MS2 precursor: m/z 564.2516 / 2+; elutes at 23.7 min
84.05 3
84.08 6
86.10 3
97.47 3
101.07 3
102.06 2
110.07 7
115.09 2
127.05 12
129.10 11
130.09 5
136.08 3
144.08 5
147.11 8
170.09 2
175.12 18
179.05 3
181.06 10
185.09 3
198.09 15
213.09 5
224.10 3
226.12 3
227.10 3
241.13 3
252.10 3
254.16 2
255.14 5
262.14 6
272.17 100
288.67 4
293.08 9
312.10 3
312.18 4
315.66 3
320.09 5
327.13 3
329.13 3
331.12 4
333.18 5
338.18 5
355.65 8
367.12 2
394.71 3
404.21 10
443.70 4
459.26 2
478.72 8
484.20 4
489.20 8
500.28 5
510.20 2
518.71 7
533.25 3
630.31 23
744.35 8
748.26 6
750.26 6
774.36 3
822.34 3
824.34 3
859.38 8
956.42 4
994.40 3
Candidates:
  (cam)-NPDNPEAADK - probable, 85%
Share of listed intensity explained: 31% | Cleavages seen: 9 of 9 | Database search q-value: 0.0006 | Measured neutral mass: 1126.489 Da | Residues whose order the peaks leave open: none
Ion assignments: 84.05 immonium E-H2O, 84.08 immonium K-NH3, 102.06 immonium E, 129.10 y1-H2O, 130.09 y1-NH3, 144.08 a1, 147.11 y1, 241.13 a2, 252.10 b2-NH3, 262.14 y2, 315.66 y6++, 327.13 int(PDN), 333.18 y3, 367.12 b3-NH3, 404.21 y4, 478.72 y9++, 484.20 int(PEAAD), 533.25 y5, 630.31 y6, 744.35 y7, 859.38 y8, 956.42 y9

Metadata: The sample was taken from Mus musculus. The sample: genotype: wild type. The digest was prepared with trypsin. The spectra come from Q Exactive Plus, and fragmentation was by HCD.